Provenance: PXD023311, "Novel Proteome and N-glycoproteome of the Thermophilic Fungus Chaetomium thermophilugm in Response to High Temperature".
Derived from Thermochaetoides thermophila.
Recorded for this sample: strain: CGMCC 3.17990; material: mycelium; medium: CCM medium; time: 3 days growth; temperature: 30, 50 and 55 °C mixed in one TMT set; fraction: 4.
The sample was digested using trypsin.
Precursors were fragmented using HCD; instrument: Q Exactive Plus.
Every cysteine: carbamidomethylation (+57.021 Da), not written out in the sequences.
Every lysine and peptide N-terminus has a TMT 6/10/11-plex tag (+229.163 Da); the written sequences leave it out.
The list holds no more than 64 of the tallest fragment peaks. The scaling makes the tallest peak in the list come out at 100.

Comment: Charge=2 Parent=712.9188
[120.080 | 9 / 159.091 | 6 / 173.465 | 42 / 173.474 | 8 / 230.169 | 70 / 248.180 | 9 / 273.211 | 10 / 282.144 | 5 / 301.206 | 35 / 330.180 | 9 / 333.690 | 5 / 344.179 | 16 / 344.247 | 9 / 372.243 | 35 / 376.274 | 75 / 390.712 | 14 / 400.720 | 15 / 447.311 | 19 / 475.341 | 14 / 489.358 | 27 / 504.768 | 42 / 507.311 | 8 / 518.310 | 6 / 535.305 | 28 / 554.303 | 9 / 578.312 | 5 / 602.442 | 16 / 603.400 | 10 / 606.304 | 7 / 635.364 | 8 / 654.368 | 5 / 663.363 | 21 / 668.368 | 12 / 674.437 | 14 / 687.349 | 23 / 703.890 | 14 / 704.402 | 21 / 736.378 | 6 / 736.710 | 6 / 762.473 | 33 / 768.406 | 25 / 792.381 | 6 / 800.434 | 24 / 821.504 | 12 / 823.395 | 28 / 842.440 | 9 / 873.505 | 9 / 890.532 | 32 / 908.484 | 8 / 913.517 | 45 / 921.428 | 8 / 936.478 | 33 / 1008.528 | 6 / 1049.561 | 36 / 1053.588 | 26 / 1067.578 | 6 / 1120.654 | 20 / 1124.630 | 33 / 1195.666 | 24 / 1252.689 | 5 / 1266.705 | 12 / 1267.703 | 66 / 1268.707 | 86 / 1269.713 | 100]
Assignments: y1 = 376.27, y2 = 489.36, y3 = 602.44, y4 = 762.47, y5 = 890.53, y6 = 1053.59, y7 = 1124.63, b1 = 301.21, b2 = 372.24, b3 = 535.31, b4 = 663.36, b5 = 823.40, b6 = 936.48, b7 = 1049.56, y5-NH3 = 873.51, y7-NH3^2 = 554.30, a1 = 273.21, a2 = 344.25, a3 = 507.31, a6 = 908.48, prec-NH3^2 = 704.40, intact tag = 230.17
Match: AAYQCLLK (almost certain)
Modified residues: only the fixed ones | Chemical formula: C59[13C]8H111N13[15N]2O16S | Precursor mass error: -2.3 ppm | Matched intensity: 43% | Bond coverage: 7 of 7 | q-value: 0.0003 | Source protein: Small ribosomal subunit protein uS5m (CTHT_0005690, G0RY75) | Residues: 455-462 | Taxon: Chaetomium thermophilum | Measured neutral mass: 1423.823 Da | Stretches of unproven order: none